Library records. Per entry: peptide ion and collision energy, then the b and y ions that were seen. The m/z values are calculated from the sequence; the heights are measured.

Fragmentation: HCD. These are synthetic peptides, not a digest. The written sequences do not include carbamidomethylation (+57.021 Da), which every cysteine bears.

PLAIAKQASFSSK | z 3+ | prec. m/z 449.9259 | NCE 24
147.113 [20] <y1>
211.144 [20] <b2>
234.145 [7] <y2>
282.181 [10] <b3>
395.265 [7] <b4>
468.245 [4] <y4>
477.256 [9] <y9++>
533.798 [14] <y10++>
555.277 [8] <y5>
569.317 [100] <y11++>
625.859 [47] <y12++>
626.314 [16] <y6>
754.373 [15] <y7>

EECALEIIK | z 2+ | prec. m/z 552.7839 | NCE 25
147.113 [42] <y1>
259.092 [21] <b2>
260.197 [34] <y2>
343.726 [1] <y6++>
373.281 [29] <y3>
419.123 [6] <b3>
423.741 [86] <y7++>
488.263 [5] <y8++>
490.160 [2] <b4>
502.324 [82] <y4>
603.244 [2] <b5>
615.408 [91] <y5>
686.445 [100] <y6>
732.287 [2] <b6>
845.371 [2] <b7>
846.475 [86] <y7>
958.455 [1] <b8>
975.518 [2] <y8>

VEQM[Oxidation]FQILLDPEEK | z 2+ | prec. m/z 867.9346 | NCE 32
147.113 [3] <y1>
229.118 [7] <b2>
276.155 [11] <y2>
357.177 [13] <b3>
405.198 [3] <y3>
502.251 [100] <y4>
504.212 [8] <b4>
617.278 [21] <y5>
651.281 [3] <b5>
730.362 [14] <y6>
753.879 [1] <y12++>
779.339 [4] <b6>
843.446 [24] <y7>
892.423 [4] <b7>
956.530 [14] <y8>
1005.507 [2] <b8>
1084.589 [6] <y9>
1118.591 [1] <b9>
1231.657 [10] <y10>
1233.618 [1] <b10>
1378.692 [2] <y11>
1506.751 [1] <y12>

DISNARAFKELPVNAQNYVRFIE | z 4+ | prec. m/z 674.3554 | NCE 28
148.060 [100] <y1>
229.118 [40] <b2>
261.145 [27] <y2>
316.150 [3] <b3>
413.727 [2] <y6++>
430.193 [8] <b4>
448.242 [13] <b12+++>
502.270 [4] <b9++>
519.279 [16] <b14+++>
534.777 [7] <y8++>
542.958 [21] <b15+++>
564.314 [33] <y4>
566.791 [8] <b10++>
607.328 [4] <y15+++>
623.333 [32] <b11++>
623.659 [14] <b17+++>
656.351 [12] <y16+++>
657.331 [6] <b6>
663.382 [81] <y5>
671.859 [4] <b12++>
678.013 [12] <b18+++>
721.394 [52] <b13++>
728.369 [4] <b7>
763.070 [35] <b20+++>
778.415 [68] <b14++>
812.092 [83] <b21+++>
813.934 [35] <b15++>
826.446 [47] <y6>
849.787 [24] <b22+++>
860.462 [7] <y22+++>
875.437 [16] <b8>
877.963 [27] <b16++>
934.984 [36] <b17++>
940.489 [78] <y7>
1016.516 [7] <b18++>
1068.547 [12] <y8>
1217.635 [3] <b21++>
1245.659 [4] <b11>

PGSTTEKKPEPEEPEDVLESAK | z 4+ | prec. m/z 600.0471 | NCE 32
147.113 [19] <y1>
155.081 [22] <b2>
218.150 [10] <y2>
242.114 [10] <b3>
305.182 [31] <y3>
427.882 [12] <b12+++>
434.225 [32] <y4>
470.896 [40] <b13+++>
494.253 [100] <y9++>
503.247 [28] <b14+++>
528.272 [33] <b10++>
547.309 [79] <y5>
573.251 [11] <b6>
584.604 [14] <b16+++>
641.320 [39] <b12++>
646.377 [28] <y6>
701.346 [10] <b7>
705.841 [83] <b13++>
761.404 [73] <y7>
818.889 [9] <b15++>
829.441 [8] <b8>
876.402 [44] <b16++>
890.447 [44] <y8>
987.499 [48] <y9>
1055.537 [11] <b10>